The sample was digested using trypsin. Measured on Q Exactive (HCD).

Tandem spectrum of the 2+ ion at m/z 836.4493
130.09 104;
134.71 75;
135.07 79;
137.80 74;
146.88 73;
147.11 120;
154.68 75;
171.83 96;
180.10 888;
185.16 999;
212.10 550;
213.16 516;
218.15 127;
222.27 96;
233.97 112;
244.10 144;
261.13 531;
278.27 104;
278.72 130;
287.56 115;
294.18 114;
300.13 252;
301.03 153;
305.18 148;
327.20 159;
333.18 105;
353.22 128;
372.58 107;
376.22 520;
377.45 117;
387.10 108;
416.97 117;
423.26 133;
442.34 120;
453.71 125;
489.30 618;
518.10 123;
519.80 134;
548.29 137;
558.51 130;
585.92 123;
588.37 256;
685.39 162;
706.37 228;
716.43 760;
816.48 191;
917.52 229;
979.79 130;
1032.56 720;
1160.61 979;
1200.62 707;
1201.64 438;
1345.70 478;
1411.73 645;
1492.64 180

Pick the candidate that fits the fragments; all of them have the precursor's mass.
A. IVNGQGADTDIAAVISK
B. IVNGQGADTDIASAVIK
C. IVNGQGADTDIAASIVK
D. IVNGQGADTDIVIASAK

D - IVNGQGADTDIVIASAK. Match counts for b and y ions: 9 for A, 9 for B, 9 for C and 13 for D.

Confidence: 99%
Fragment matches: y1-NH3 130.09 | y1 147.11 | a2 185.16 | b2 213.16 | y2 218.15 | NGQ internal 300.13 | y3 305.18 | b3 327.20 | y4 376.22 | y5 489.30 | y6 588.37 | y8 816.48 | y9 917.52 | y10 1032.56 | y12 1160.61 | y14 1345.70
Apparently also in the isolation window: LM(+15.99)PNPSEGNPPVYLK/2 at m/z 836.42, with b2 261.13 | y3 423.26 | y6 716.43 | y11 1200.62 | y13 1411.73